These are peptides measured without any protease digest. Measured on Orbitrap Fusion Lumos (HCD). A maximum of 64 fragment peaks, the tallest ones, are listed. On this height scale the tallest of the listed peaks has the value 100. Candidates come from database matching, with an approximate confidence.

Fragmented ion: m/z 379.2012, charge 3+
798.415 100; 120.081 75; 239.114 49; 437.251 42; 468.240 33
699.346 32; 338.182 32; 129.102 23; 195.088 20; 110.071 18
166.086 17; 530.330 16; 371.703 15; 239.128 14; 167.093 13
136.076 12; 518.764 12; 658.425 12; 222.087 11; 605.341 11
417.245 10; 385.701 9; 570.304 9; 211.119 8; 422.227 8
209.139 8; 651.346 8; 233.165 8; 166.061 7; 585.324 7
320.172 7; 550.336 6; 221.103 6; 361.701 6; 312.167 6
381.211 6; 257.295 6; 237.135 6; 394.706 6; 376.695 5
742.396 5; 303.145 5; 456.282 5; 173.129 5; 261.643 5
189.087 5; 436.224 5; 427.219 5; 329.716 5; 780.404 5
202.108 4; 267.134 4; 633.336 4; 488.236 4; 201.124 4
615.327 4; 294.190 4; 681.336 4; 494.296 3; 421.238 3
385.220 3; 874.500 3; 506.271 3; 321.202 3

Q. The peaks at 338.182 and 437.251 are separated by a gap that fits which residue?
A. gap=99.069; residue=valine (V); residue mass=99.068

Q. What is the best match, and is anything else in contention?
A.
1. VTHVERFTF: near certain

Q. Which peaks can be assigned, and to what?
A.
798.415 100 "y6"; 120.081 75 "Imm-F"; 239.114 49 "internal-TH"; 437.251 42 "b4"; 468.240 33 "y7++"
699.346 32 "y5"; 338.182 32 "b3"; 129.102 23 "?"; 195.088 20 "?"; 110.071 18 "Imm-H"
166.086 17 "y1"; 530.330 16 "?"; 371.703 15 "?"; 239.128 14 "?"; 167.093 13 "?"
136.076 12 "?"; 518.764 12 "y8++"; 658.425 12 "?"; 222.087 11 "?"; 605.341 11 "?"
417.245 10 "?"; 385.701 9 "?"; 570.304 9 "y4"; 211.119 8 "internal-TH-CO"; 422.227 8 "?"
209.139 8 "internal-HV-CO"; 651.346 8 "?"; 233.165 8 "?"; 166.061 7 "?"; 585.324 7 "?"
320.172 7 "b3-H2O"; 550.336 6 "?"; 221.103 6 "internal-TH-H2O"; 361.701 6 "b6++"; 312.167 6 "?"
381.211 6 "?"; 257.295 6 "?"; 237.135 6 "internal-HV"; 394.706 6 "?"; 376.695 5 "?"
742.396 5 "?"; 303.145 5 "?"; 456.282 5 "?"; 173.129 5 "a2"; 261.643 5 "?"
189.087 5 "?"; 436.224 5 "?"; 427.219 5 "?"; 329.716 5 "?"; 780.404 5 "y6-H2O"
202.108 4 "?"; 267.134 4 "y2"; 633.336 4 "?"; 488.236 4 "?"; 201.124 4 "b2"
615.327 4 "?"; 294.190 4 "?"; 681.336 4 "y5-H2O"; 494.296 3 "?"; 421.238 3 "?"
385.220 3 "internal-VER"; 874.500 3 "?"; 506.271 3 "?"; 321.202 3 "?"

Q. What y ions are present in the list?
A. y1, y2, y4, y5, y6, y7 and y8.

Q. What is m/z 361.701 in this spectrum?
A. The peak at m/z 361.701 is the ion b6++, which here means the first 6 residues (VTHVER), charge 2+.

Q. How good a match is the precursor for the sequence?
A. Expected m/z 379.2013; deviation -0.4 ppm.

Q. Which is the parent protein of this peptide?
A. Signal-induced proliferation-associated protein 1 (SIPA1, Q96FS4), residues 708 to 716.